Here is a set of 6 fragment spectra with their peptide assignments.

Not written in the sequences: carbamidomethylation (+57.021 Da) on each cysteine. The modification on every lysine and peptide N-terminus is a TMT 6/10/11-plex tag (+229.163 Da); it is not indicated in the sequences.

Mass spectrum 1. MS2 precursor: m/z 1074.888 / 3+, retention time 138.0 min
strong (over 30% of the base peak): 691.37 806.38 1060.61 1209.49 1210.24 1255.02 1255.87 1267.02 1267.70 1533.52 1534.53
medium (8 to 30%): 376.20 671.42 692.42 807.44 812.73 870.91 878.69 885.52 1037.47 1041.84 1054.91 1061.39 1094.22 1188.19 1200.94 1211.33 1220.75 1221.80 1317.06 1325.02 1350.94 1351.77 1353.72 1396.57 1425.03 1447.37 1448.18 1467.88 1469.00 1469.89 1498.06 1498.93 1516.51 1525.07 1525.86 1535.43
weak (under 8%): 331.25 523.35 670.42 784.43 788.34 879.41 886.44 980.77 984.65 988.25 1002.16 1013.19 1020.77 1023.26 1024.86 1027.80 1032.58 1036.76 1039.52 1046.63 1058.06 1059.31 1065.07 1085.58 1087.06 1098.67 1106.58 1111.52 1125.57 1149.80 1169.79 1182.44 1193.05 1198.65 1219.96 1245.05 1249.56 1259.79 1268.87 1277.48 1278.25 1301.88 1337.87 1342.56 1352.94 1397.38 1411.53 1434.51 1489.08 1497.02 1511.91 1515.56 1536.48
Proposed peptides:
  TTSGDDACNLTSFRPATLTVTNFFK [high]
Residues whose order the peaks leave open: S3-D5, A7-C8, L10-F13, P15-T17
Annotated peaks: 1209.49 (y19^2), 806.38 (b6), 1267.02 (y20^2), 691.37 (b5), 1060.61 (b18-18^2), 807.44 (b6+i), 878.69 (b14^2), 1467.88 (y11), 1350.94 (b23^2), 692.42 (b5+i), 812.73 (y12^2), 1396.57 (y23^2), 376.20 (y1), 1037.47 (b8), 885.52 (y5), 1353.72 (y10-17), 1198.65 (y8), 1036.76 (y16^2), 984.65 (y6), 1013.19 (b17^2), 670.42 (y3), 1085.58 (y7), 788.34 (b6-18), 784.43 (y4), 523.35 (y2), 1169.79 (b20^2), 331.25 (b1)

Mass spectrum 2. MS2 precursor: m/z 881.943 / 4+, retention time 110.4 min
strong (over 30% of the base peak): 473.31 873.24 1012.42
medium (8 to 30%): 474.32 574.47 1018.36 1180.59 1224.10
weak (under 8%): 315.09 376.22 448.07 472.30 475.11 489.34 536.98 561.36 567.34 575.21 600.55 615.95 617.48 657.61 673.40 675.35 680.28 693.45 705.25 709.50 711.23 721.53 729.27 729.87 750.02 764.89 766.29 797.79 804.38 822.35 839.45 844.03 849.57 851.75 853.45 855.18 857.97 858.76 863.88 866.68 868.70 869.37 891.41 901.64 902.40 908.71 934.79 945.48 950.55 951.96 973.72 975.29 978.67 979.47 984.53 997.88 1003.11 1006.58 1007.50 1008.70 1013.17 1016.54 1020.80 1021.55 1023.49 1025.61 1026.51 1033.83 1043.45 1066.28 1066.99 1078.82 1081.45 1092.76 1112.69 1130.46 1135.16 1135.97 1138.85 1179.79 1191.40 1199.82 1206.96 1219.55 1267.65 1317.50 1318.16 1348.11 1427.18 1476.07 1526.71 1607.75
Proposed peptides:
  ERTDVIQGDDVADATSEVEVSSTSETTPK [high]
Residues whose order the peaks leave open: E1-I6, Q7-A12, D13-A14, V20-E25
Annotated peaks: 473.31 (y2), 474.32 (y2+i), 574.47 (y3), 908.71 (b15^2), 1066.28 (b18^2), 1130.46 (b19^2), 675.35 (y4), 857.97 (b14^2), 951.96 (b16^2), 1016.54 (b17^2), 764.89 (b12^2), 376.22 (y1), 472.30 (b6^2), 1526.71 (b27^2)

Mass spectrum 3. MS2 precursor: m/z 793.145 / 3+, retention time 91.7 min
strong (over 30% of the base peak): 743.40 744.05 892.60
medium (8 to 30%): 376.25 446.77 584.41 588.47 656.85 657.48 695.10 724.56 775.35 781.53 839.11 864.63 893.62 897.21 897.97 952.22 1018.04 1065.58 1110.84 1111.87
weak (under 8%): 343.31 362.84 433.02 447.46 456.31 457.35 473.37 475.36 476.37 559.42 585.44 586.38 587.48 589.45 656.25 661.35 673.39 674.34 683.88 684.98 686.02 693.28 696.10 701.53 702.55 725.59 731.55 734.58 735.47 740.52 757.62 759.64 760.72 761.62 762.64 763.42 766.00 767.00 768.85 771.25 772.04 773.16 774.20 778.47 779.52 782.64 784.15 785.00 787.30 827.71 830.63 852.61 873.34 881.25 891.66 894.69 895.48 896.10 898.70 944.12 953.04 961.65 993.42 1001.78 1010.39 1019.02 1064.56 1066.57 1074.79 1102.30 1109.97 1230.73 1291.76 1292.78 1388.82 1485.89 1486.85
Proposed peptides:
  KHPAPPPSNYEILVK [high]
Residues whose order the peaks leave open: P3-A4, P7-Y10
Annotated peaks: 743.40 (y11^2), 892.60 (b4), 893.62 (b4+i), 446.77 (b4^2), 695.10 (y10^2), 952.22 (b13^2), 839.11 (b11^2), 724.56 (b2), 588.47 (y3), 864.63 (a4), 376.25 (y1), 587.48 (b1), 1485.89 (y11), 1486.85 (y11+i), 475.36 (y2), 830.63 (y5), 701.53 (y4), 725.59 (b2+i), 1291.76 (y9), 559.42 (a1), 589.45 (y3+i), 476.37 (y2+i), 1292.78 (y9+i), 1388.82 (y10)

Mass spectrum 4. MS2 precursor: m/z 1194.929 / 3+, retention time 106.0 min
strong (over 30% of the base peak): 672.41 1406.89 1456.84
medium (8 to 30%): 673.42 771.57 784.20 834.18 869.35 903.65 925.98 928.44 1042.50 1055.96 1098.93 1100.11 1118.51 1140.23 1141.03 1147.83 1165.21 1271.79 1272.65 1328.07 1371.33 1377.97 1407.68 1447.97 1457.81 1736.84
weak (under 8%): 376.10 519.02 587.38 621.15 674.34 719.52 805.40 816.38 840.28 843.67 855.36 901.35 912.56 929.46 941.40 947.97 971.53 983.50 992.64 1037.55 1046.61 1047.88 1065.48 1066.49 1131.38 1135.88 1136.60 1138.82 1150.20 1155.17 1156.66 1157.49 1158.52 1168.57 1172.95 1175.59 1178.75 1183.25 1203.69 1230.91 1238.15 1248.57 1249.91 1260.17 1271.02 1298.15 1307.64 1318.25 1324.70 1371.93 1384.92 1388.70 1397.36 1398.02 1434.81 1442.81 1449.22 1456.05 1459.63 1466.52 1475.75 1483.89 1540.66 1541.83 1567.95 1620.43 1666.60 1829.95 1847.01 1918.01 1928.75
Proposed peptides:
  DEIVEIHEENEVASGTQSGGTEAEAVPAQK [high]
Residues whose order the peaks leave open: D1-I3, V4-E5, E8-E11, S14-Q17, G19-E22, P27-K30
Annotated peaks: 672.41 (y4), 1406.89 (b25^2), 673.42 (y4+i), 1055.96 (b17^2), 1098.93 (b18^2), 1371.33 (b24^2), 784.20 (b11^2), 903.65 (b14-18^2), 1328.07 (y24^2), 1736.84 (b13), 1042.50 (y8), 1118.51 (b19-18^2), 928.44 (b6), 869.35 (b13^2), 771.57 (y5), 971.53 (y7), 1918.01 (y18), 1384.92 (y25^2), 929.46 (b6+i), 1847.01 (y17), 1065.48 (b7), 587.38 (b3)

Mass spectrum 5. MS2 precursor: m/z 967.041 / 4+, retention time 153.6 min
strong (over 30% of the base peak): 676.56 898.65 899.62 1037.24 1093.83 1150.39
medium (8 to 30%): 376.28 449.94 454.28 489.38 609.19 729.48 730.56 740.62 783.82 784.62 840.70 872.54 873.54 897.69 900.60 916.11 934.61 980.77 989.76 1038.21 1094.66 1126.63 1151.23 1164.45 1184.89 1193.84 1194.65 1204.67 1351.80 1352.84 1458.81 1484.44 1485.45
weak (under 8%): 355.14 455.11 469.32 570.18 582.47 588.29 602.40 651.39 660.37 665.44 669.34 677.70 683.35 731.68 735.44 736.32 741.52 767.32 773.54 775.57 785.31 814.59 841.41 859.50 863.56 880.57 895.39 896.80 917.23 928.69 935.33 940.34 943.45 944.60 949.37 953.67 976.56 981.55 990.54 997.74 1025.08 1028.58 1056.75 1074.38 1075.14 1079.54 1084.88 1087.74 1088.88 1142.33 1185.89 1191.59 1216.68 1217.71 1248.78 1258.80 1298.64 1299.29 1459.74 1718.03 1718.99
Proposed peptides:
  DLTTLVSQELECVNQIIISQPQEVPAQLLK [high]
Residues whose order the peaks leave open: D1-T4, S7-Q8, L10-E11, C12-V13, N14-Q15, P21-Q22, P25-A26
Annotated peaks: 1037.24 (b16^2), 898.65 (y6), 676.56 (y10^2), 1150.39 (b18^2), 1093.83 (b17^2), 899.62 (y6+i), 872.54 (b6), 740.62 (y11^2), 449.94 (y6^2), 1126.63 (y8), 980.77 (b15^2), 1193.84 (b19^2), 489.38 (y2), 1351.80 (y10), 376.28 (y1), 873.54 (b6+i), 1184.89 (b19-18^2), 1458.81 (b11), 840.70 (y13^2), 730.56 (y4), 1352.84 (y10+i), 1204.67 (y19^2), 1484.44 (b24^2), 773.54 (b5), 602.40 (y3), 1087.74 (b8), 1216.68 (b9), 731.68 (y4+i), 997.74 (y7), 1718.03 (b13), 880.57 (y6-18), 953.67 (y15^2), 660.37 (b4), 1459.74 (b11+i), 1217.71 (b9+i)

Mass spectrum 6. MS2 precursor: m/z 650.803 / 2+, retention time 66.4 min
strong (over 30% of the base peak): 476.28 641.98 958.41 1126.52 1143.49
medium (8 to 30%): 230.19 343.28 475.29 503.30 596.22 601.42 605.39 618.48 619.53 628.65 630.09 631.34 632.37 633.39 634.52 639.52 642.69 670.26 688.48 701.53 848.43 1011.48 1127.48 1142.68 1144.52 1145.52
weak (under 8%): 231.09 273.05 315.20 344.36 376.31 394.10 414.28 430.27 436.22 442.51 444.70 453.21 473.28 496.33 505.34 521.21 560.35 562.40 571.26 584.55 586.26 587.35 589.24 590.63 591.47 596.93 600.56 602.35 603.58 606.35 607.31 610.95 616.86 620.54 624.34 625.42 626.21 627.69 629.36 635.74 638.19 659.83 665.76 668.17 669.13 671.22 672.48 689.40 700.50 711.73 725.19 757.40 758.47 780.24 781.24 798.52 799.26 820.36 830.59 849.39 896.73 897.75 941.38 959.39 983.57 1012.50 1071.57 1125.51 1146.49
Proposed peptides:
  LCQGCYDR [high]
Residues whose order the peaks leave open: none
Annotated peaks: 1126.52 (b7), 641.98 (parent-18^2), 958.41 (y7), 1127.48 (b7+i), 631.34 (b3), 848.43 (b5), 343.28 (b1), 688.48 (b4), 1011.48 (b6), 670.26 (y5), 503.30 (b2), 475.29 (a2), 596.22 (y4-17), 849.39 (b5+i), 959.39 (y7+i), 315.20 (a1), 671.22 (y5+i), 1012.50 (b6+i), 689.40 (b4+i), 436.22 (y3-17), 453.21 (y3), 941.38 (y7-17)

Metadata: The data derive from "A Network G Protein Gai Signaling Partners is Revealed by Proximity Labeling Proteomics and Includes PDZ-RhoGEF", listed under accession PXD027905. The sample comes from Homo sapiens. The study used BioID2 proximity labeling in intact cells to find proteins that selectively interact with the GTP-bound (active) form of Gαi1. Biotinylated proteins from cells expressing BioID2-tagged Gαi1 constructs, including a constitutively active mutant, were compared by TMT 10-plex quantitative proteomics. All conditions are multiplexed in one pooled, fractionated sample. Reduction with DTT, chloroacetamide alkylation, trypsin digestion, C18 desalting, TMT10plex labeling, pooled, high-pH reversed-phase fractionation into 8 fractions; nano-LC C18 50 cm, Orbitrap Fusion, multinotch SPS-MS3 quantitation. The peptides come from proteins digested with trypsin. Instrument and fragmentation method: Orbitrap Fusion, CID. Fragment tolerance: 0.5 m/z.